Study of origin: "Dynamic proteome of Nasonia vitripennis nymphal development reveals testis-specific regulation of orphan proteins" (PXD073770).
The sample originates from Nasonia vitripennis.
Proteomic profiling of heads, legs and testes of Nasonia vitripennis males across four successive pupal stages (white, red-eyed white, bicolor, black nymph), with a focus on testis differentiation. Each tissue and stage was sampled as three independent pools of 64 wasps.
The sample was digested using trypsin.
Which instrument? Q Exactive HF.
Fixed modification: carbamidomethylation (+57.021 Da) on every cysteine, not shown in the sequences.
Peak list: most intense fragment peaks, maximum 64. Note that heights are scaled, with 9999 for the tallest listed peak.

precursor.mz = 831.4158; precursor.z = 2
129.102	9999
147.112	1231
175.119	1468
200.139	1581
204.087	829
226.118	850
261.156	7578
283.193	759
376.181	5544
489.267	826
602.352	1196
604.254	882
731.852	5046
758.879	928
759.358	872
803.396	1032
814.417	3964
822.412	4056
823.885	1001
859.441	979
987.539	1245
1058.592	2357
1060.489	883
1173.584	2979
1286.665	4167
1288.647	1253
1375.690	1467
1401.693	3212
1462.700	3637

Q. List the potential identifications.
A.
1. AKSSDDAKEQLIDNK, 90%

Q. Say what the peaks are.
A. y_1 (147.11), y_2 (261.16), y_3 (376.18), y_4 (489.27), y_5 (602.35), y_7 (859.44), y_8 (987.54), y_9 (1058.59), y_11 (1288.65), y_12 (1375.69), y_13 (1462.70), y_13++ (731.85), b_2 (200.14), b_6 (604.25), b_8 (803.40), b_10 (1060.49), b_11 (1173.58), b_12 (1286.67), b_13 (1401.69), y_1-H2O (129.10), precursor-H2O++ (822.41)

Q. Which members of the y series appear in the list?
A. y1, y2, y3, y4, y5, y7, y8, y9, y11, y12 and y13.

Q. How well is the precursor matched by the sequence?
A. Since the calculated m/z is 831.4207, the error works out to -5.9 ppm.